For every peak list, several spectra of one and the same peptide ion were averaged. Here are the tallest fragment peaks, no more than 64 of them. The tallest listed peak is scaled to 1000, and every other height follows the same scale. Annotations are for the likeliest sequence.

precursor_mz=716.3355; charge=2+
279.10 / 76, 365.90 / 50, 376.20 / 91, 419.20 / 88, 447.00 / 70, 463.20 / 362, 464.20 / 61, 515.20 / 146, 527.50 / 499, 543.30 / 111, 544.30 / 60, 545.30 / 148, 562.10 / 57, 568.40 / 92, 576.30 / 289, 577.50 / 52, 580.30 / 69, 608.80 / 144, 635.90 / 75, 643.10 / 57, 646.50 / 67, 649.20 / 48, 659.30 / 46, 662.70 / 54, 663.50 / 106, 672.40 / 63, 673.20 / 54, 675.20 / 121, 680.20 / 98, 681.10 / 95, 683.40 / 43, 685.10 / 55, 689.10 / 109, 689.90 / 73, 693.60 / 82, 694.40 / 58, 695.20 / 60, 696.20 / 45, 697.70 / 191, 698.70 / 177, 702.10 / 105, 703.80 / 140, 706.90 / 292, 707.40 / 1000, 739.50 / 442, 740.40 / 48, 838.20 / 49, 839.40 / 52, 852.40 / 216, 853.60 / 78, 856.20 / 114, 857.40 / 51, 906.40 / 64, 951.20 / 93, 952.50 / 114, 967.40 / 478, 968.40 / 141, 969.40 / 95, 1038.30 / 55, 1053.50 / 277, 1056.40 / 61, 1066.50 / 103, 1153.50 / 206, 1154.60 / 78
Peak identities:
y3: 376.20
y4: 463.20
y5: 576.30
y6: 739.50
y7: 852.40
y8: 967.40
y9: 1066.50
y10: 1153.50
b2: 279.10
b5: 580.30
b7: 856.20
b9: 1056.40
y10-H2O²⁺: 568.40
b5-H2O: 562.10
b6-H2O: 675.20
prec-H2O²⁺: 707.40
y4 iso1: 464.20
y6 iso1: 740.40
y7 iso1: 853.60
y8 iso1: 968.40
y10 iso1: 1154.60
Peptide: YDSVDLYISNDK
Match confidence: 99%
Runners-up: nothing close
Chemical formula: C63H94N14O24
Monoisotopic mass: 1430.6565 Da
Share of listed intensity explained: 49%
Protein: Glutamate--cysteine ligase (gcs1, Q09768)
Protein's organism: Schizosaccharomyces pombe
Order not fixed by the main ion series: Y1-D2, N10-K12

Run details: Species sampled: Schizosaccharomyces pombe. These are CID spectra. Fragment m/z values are accurate only to about 0.5.